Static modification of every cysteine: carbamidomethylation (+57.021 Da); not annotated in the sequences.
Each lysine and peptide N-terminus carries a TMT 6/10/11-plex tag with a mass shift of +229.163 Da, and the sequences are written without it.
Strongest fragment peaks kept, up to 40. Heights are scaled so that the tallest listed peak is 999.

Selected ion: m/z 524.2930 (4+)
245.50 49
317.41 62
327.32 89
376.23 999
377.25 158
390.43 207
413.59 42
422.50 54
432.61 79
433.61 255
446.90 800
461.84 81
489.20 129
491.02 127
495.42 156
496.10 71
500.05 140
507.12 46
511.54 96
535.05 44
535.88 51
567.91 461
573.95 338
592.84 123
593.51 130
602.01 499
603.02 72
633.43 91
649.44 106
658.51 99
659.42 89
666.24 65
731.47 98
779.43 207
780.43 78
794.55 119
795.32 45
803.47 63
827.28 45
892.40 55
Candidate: ATS(+79.97)PLIEETPIGSIK
Match confidence: 90%
Alternatives: AT(+79.97)SPLIEETPIGSIK, probability 10%
Too few site-determining ions to place the modification firmly.
Modifications: phosphorylation on S3
Formula: C85[13C]8H159N18[15N]2O31P
Bond coverage: 8 of 14
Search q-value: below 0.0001
Protein match: Ankyrin-2 (Ank2, Q8C8R3)
Protein's organism: Mus musculus
Measured neutral mass: 2093.143 Da
Labelled peaks for the first candidate: 317.41: y4^2+; 376.23: y1; 377.25: y1 isotope; 390.43: b5^2+; 422.50: y6^2+; 446.90: b6^2+; 489.20: y2; 500.05: prec-98^4+; 511.54: b7^2+; 592.84: y9-18^2+; 602.01: y9^2+; 633.43: y4; 658.51: y10^2+; 666.24: b4; 731.47: b11^2+; 779.43: b5; 780.43: b5 isotope; 794.55: b6-98 or b13-18^2+; 803.47: b13^2+; 892.40: b6

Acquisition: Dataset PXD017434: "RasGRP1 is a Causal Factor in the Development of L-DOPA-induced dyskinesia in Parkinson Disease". This one is from Mus musculus. Experimental condition: material: striatum; treatment: L-DOPA; extract: phosphopeptide enrichment (Fe-NTA). Proteolysis: trypsin. These are CID spectra acquired on Orbitrap Fusion. Fragment tolerance: 0.5 m/z.